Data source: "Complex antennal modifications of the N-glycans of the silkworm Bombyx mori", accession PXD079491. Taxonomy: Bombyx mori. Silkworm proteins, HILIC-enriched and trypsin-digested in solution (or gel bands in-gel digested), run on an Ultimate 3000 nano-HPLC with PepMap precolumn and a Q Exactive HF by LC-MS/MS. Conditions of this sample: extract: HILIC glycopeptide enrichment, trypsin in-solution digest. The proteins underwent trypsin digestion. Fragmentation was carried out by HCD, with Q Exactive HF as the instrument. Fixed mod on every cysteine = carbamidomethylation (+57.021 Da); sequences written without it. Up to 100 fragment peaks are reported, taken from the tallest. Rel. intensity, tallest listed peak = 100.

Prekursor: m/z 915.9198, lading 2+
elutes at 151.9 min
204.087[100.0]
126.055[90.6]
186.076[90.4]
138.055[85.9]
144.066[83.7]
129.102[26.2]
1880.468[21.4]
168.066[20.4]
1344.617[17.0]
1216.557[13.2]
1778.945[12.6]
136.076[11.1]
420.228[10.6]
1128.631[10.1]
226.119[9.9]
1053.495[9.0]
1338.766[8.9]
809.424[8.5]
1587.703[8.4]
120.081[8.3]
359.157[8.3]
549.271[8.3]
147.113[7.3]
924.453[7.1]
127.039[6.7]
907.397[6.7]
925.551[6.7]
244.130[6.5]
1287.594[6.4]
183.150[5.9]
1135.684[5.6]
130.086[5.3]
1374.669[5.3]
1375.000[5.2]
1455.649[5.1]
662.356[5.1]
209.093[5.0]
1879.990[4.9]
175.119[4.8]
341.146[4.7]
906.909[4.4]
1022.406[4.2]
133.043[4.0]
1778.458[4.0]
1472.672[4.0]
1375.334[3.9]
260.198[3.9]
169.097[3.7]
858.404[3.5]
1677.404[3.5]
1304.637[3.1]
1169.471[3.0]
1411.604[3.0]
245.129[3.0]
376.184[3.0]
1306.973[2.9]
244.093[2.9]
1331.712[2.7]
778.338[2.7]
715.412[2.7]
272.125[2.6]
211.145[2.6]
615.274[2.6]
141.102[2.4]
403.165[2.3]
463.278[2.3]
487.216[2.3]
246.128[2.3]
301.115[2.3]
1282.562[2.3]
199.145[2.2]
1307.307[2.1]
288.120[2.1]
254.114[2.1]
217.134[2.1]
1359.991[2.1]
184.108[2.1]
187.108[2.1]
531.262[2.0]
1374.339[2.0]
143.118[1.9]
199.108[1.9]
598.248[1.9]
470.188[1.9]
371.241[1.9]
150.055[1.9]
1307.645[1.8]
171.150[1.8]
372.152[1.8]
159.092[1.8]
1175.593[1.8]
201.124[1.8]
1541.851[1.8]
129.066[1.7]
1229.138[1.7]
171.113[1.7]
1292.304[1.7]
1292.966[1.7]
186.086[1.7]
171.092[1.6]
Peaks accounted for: {"y1 +K": 147.113, "y2 +L": 260.198, "y3 +C": 420.228, "y4 +E": 549.271, "y5 +L": 662.356, "y6 +F": 809.424, "y7 +D": 924.453, "y8 +E": 1053.495, "y9 +Y": 1216.557, "y10 +A": 1287.594, "y11 +G": 1344.617, "y12 +Q": 1472.672, "y13 +D": 1587.703, "y14^2 +K": 858.404, "b2 +DK": 244.130, "b3 +D": 359.157, "b4 +Q": 487.216, "b6 +GA": 615.274, "b7 +Y": 778.338, "b9 +ED": 1022.406, "b10 +F": 1169.471, "b11 +L": 1282.562, "b12 +E": 1411.604, "y1-H2O": 129.102, "y1-NH3": 130.086, "y4-H2O": 531.262, "y12-NH3": 1455.649, "b2-H2O": 226.119, "b3-H2O": 341.146, "b4-NH3": 470.188, "b6-NH3": 598.248, "p-H2O^2": 906.909, "internal DQG": 301.115, "internal DQGA": 372.152, "internal LEC": 403.165, "Imm-F": 120.081, "Imm-C(cam)": 133.043, "Imm-Y": 136.076}
Peptide candidates:
#1 DKDQGAYEDFLECLK, confident, 99%
Chemical formula: C79H119N19O29S; Explained intensity: 26%; Measured neutral mass: 1829.825 Da; Order not fixed by the main ion series: none